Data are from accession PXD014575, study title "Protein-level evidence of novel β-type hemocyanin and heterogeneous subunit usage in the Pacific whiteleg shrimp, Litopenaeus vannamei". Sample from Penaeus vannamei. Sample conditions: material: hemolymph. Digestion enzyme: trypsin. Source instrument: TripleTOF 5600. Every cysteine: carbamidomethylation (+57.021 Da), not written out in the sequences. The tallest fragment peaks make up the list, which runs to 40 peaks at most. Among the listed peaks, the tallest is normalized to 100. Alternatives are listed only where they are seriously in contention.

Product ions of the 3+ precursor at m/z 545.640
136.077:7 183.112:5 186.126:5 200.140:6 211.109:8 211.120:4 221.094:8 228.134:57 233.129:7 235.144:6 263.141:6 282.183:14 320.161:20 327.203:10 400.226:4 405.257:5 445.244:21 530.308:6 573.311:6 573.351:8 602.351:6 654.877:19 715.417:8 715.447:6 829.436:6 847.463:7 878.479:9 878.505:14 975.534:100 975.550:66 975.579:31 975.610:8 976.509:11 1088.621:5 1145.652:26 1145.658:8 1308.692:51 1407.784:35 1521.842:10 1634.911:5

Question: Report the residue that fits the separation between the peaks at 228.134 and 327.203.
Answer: Subtraction gives 99.069, which matches the residue mass of valine (V) (99.068).

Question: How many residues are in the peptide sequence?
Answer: A total of 14 residues.

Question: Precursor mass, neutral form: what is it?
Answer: Neutral mass: 1633.898 Da; formula: (m/z − 1.00728) × 3.

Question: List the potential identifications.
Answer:
#1 LNVYGLPYIRPMAK, probability 99%

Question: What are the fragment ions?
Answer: 975.550 y8 | 228.134 b2 | 1308.692 y11 | 1407.784 y12 | 1145.652 y10 | 320.161 int. VYG | 327.203 b3 | 1521.842 y13 | 878.479 y7 | 715.417 y6 | 211.109 b2-NH3 | 221.094 int. YG | 136.077 Y immonium | 200.140 a2 | 263.141 int. VY | 530.308 int. PYIR | 235.144 int. VY-CO | 602.351 y5 | 1088.621 y9 | 1634.911 precursor